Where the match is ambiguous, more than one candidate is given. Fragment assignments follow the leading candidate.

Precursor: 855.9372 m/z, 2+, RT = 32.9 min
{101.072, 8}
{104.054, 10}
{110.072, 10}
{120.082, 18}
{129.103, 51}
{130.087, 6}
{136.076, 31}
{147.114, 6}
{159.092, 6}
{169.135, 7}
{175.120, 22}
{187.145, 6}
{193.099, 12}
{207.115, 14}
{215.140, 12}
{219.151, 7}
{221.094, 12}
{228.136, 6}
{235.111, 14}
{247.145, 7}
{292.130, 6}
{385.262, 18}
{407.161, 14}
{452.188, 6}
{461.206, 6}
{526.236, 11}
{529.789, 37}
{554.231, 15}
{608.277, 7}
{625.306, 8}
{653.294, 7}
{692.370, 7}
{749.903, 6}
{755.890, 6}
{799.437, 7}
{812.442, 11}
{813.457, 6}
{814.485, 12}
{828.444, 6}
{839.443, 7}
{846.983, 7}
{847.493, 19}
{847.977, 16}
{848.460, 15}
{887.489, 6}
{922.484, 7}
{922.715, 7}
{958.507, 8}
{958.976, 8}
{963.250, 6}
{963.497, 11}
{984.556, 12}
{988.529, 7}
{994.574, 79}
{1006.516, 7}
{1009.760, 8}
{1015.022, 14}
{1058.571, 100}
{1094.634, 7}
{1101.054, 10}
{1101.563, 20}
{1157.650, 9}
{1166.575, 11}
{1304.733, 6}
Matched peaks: Imm-M = 104.054, Imm-F = 120.082, Imm-Y = 136.076, y1 = 175.120, a2 = 193.099, b2 = 221.094, b3 = 292.130, y3 = 385.262, b4 = 407.161, a5 = 526.236, y10++ = 529.789, b5 = 554.231, a6 = 625.306, b6 = 653.294, y8 = 814.485, y10-CH4SO = 994.574, y10 = 1058.571, y11 = 1157.650, y12 = 1304.733
Potential peptides:
1. GYADFVPM[Oxidation]GASTIPLR 0.99
Modifications: oxidation on M8
Theoretical neutral mass: 1709.8447 Da
Error: +8.9 ppm
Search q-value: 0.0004
Measured neutral mass: 1709.860 Da

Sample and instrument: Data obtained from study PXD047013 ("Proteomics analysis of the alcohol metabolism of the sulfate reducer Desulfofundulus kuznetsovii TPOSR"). Taxonomy: Desulfofundulus sp. TPOSR. Sample conditions: strain: TPOSR (DSM 110707); genome: GCF_011393055.1; material: cells; treatment: lactate (20 mM) as electron donor; time: mid-exponential phase. Digestion protease: trypsin. Spectra from Orbitrap Exploris 480, fragmentation method HCD.